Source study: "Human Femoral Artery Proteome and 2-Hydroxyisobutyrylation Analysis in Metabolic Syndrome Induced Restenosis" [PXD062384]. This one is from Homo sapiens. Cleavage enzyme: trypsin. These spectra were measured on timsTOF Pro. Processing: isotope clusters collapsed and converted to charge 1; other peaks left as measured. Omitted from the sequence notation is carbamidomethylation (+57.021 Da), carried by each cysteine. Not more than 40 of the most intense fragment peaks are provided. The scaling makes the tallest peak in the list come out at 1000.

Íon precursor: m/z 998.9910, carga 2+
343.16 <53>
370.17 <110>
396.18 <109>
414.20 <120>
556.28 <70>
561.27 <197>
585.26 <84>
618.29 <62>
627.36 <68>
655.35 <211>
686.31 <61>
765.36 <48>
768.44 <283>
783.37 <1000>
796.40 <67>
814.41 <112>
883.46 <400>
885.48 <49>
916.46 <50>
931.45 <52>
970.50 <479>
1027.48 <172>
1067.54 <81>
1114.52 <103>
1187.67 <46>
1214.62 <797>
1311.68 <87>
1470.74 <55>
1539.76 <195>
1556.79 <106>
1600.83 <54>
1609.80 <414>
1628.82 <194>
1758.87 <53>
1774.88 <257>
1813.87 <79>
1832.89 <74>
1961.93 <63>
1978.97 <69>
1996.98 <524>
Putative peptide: SRPSQVLDSPFPTGSAFGF (99%)
Modified residues: none
Chemical formula: C91H133N23O28
Backbone bonds with an ion: 13 of 18
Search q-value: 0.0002
Organism: Homo sapiens
Observed mass: 1995.967 Da
Peak assignments:
| m/z | ion |
|---|---|
| 370.17 | y3 |
| 585.26 | y6 |
| 686.31 | y7 |
| 783.37 | y8 |
| 1027.48 | y10 |
| 1114.52 | y11 |
| 556.28 | b5 |
| 655.35 | b6 |
| 768.44 | b7 |
| 883.46 | b8 |
| 970.50 | b9 |
| 1067.54 | b10 |
| 1214.62 | b11 |
| 1311.68 | b12 |
| 1556.79 | b15 |
| 814.41 | b16 2+ |
| 1774.88 | b17 |
| 916.46 | b18 2+ |
| 765.36 | y8-H2O |
| 1539.76 | b15-NH3 |
| 1609.80 | b16-H2O |
| 1813.87 | b18-H2O |
| 627.36 | a6 |
| 1996.98 | precursor |
| 343.16 | internal PTGS |
| 414.20 | internal PTGSA |
| 561.27 | internal PTGSAF |